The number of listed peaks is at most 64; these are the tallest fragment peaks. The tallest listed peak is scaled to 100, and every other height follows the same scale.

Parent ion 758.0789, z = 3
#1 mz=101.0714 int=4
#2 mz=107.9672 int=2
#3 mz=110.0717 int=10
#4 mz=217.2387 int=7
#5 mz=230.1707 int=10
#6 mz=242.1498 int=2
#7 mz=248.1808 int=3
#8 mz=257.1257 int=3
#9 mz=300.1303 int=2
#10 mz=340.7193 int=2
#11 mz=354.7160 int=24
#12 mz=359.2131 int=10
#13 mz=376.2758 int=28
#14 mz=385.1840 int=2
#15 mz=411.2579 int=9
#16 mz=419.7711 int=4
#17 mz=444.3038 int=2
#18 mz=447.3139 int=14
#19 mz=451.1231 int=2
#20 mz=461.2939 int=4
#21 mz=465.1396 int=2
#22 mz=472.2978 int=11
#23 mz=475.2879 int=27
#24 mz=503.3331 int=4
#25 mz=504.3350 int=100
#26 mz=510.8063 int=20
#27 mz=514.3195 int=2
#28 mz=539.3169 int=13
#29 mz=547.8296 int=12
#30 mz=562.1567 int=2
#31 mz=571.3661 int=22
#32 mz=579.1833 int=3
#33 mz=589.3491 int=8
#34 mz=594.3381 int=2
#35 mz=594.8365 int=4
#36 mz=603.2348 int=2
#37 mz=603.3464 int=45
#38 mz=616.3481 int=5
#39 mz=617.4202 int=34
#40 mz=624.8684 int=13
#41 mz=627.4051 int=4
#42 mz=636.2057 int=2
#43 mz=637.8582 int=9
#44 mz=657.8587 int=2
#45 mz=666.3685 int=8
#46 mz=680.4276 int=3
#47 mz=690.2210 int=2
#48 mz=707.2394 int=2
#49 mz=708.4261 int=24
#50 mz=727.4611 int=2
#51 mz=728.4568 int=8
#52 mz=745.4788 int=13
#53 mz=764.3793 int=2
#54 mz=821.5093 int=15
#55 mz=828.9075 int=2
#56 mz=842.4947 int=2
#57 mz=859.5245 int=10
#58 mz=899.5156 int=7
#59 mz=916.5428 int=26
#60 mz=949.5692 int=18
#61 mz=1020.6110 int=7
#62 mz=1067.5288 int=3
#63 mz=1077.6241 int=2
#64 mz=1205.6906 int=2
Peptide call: [TMT6plex]-EIVHIQAGQC[Trioxidation]GNQIGAK[TMT6plex]
Confidence in the match: low
Competing matches: [TMT6plex]-EIVHLQAGQC[Trioxidation]GNQIGAK[TMT6plex] - low
I/L variants: identical fragment masses.
Labelled peaks for the first candidate:
y1: 376.2758
y2: 447.3139
y3: 504.3350
y4: 617.4202
y5: 745.4788
y6: 859.5245
y7: 916.5428
y8: 1067.5288
b1: 359.2131
b2: 472.2978
b3: 571.3661
b4: 708.4261
b4^2+: 354.7160
b5: 821.5093
b5^2+: 411.2579
b6: 949.5692
b6^2+: 475.2879
b7: 1020.6110
b7^2+: 510.8063
b8: 1077.6241
b8^2+: 539.3169
b9: 1205.6906
b9^2+: 603.3464
b12^2+: 764.3793
y5-NH3: 728.4568
y6-NH3: 842.4947
y7-NH3: 899.5156
b9-H2O^2+: 594.3381
b9-NH3^2+: 594.8365
a2: 444.3038
a4: 680.4276
internal IQ: 242.1498
internal QAG: 257.1257
internal GNQ: 300.1303
internal QAGQ: 385.1840
internal QC[Trioxidation]GN: 451.1231
immonium Q: 101.0714
immonium H: 110.0717
whole tag: 230.1707

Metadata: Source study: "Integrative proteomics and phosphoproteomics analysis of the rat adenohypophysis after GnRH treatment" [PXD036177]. Organism of origin: Rattus norvegicus. Sample details: material: adenohypophysis; multiplexed conditions: negative control and GnRH (gonadorelin) treated. Cleaved with trypsin. MS/MS on Q Exactive HF, fragmentation by HCD.